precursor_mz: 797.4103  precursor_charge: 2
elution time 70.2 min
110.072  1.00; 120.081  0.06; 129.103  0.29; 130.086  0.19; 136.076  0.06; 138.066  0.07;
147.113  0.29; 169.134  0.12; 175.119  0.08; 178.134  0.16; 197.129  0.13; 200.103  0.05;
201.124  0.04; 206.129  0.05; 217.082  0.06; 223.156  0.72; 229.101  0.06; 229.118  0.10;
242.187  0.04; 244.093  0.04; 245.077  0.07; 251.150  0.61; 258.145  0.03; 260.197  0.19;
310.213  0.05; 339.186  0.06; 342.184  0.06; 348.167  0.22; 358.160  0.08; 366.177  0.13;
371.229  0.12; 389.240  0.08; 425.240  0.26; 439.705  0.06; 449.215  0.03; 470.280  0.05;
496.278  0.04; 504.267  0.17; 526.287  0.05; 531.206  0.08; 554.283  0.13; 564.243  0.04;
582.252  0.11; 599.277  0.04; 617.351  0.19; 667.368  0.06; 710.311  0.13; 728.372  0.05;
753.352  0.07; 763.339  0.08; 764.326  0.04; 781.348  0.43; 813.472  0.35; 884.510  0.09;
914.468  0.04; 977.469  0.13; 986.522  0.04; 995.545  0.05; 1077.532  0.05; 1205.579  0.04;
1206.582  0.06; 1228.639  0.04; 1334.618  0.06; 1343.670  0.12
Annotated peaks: y1 +K at 147.113, y2 +L at 260.197, y3 +E at 389.240, y4 +D at 504.267, y5 +L at 617.351, y7 +PV at 813.472, y8 +A at 884.510, y11 +TDQ at 1228.639, y12 +D at 1343.670, b2 +HL at 251.150, b3 +D at 366.177, b5 +TD at 582.252, b6 +Q at 710.311, b7 +A at 781.348, b8^2 +P at 439.705, b9 +V at 977.469, b11 +LD at 1205.579, b12 +E at 1334.618, y1-18 at 129.103, y1-17 at 130.086, y2-18 at 242.187, y3-18 at 371.229, y9-17 at 995.545, b3-18 at 348.167, b4-18 at 449.215, b5-18 at 564.243, b7-18 at 763.339, b7-17 at 764.326, a2 at 223.156, a7 at 753.352, int. PV-28 at 169.134, int. PV at 197.129, int. QA at 200.103, int. LD-28 at 201.124, int. DT at 217.082, int. LD at 229.118, int. DQ at 244.093, int. DE at 245.077, int. PVL at 310.213, int. LDE at 358.160, int. PVLD at 425.240, int. PVLDE at 554.283, int. PVLDEL at 667.368, imm H at 110.072, b11 iso1 at 1206.582
Top candidate: HLDTDQAPVLDELK
How sure: 99%
Runners-up: none found
Modifications: none
Elemental formula: C69H112N18O25
Calculated monoisotopic mass: 1592.8046 Da
Matched intensity: 87%
Backbone bonds with an ion: 11 of 13
Termini: one end was not made by the enzyme

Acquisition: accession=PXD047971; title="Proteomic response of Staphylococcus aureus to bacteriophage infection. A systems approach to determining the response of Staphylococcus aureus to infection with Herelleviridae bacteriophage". Taxon: Staphylococcus aureus. Cells were lysed with lysostaphin and deoxycholate, reduced with TCEP, alkylated with chloroacetamide, precipitated with chloroform-methanol, digested with trypsin and desalted on C18. Analysis was by nanoLC reversed-phase C18 on a Q Exactive HF-X with nano-ESI. Experimental condition: strain: SA191REV (sequence type 239); material: cells; medium: LB. Protease used: trypsin.